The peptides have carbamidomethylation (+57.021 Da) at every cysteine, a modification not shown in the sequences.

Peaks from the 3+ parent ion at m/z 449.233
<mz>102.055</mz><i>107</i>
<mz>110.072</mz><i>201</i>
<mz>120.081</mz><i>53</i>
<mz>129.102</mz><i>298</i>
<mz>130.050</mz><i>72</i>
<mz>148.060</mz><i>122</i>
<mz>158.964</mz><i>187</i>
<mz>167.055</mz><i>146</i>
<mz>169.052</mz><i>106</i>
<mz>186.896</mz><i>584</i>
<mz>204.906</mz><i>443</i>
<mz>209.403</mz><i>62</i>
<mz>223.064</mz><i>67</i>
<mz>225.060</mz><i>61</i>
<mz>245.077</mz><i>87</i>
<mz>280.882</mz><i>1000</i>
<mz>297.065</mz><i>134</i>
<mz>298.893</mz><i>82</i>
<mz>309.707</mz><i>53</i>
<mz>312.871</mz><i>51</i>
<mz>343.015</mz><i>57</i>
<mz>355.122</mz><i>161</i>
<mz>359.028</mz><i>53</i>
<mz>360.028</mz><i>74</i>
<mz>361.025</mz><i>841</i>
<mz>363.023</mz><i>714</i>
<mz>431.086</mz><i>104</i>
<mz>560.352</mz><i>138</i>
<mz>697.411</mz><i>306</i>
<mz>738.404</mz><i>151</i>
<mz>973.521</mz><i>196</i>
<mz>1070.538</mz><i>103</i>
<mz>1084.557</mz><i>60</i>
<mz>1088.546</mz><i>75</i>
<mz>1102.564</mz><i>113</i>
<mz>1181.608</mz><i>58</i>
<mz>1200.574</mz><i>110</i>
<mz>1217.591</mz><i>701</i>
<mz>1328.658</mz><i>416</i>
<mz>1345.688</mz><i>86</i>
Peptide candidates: {"KDEFEHKRKE": "99%"}
Monoisotopic mass: 1344.6786 Da
Matched intensity: 29%
From protein: Heat shock 70 kDa protein 1A (HSPA1A, P0DMV8)
Taxon: Homo sapiens
Precursor neutral mass: 1344.677 Da
Stretches of unproven order: F4-E5, K7-R8
What each peak is: 102.055 is imm E; 110.072 is imm H; 120.081 is imm F; 130.050 is y1-H2O; 148.060 is y1; 560.352 is y4; 697.411 is y5; 973.521 is y7; 1070.538 is b8; 1084.557 is y8-H2O; 1102.564 is y8; 1181.608 is b9-NH3; 1200.574 is y9-NH3; 1217.591 is y9; 1345.688 is parent

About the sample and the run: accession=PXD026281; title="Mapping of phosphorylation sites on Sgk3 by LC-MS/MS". Organism: Homo sapiens. Affinity- and ion-exchange-purified Sgk3 was reduced, alkylated with iodoacetamide, digested with GluC in urea/ammonium bicarbonate, and desalted on C18 stagetips. Nano-LC on a C18 column with a 60 min gradient, then data-dependent HCD on a Q Exactive HF or HF-X. Conditions of this sample: strain: HEK 293T cells (expression host); material: purified recombinant Sgk3 protein; extract: GluC digest. Enzyme: Glu-C. Fragments with a clear isotope pattern were recalculated as singly charged ions.